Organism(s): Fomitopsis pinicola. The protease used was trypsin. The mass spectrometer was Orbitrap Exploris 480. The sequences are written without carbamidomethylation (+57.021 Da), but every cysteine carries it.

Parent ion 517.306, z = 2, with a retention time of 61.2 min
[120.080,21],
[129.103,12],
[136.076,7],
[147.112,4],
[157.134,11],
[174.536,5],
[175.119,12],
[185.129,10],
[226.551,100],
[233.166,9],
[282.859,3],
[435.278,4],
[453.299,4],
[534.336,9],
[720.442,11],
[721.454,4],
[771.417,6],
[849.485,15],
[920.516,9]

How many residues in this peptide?
The peptide has 9 residues.

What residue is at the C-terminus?
It is arginine (R).

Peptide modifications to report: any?
None.

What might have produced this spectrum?
LAESVVFLR
Confidence in the match: 0.99

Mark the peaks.
120.080 immonium F; 157.134 a2; 175.119 y1; 185.129 b2; 435.278 y3; 534.336 y4; 720.442 y6; 849.485 y7; 920.516 y8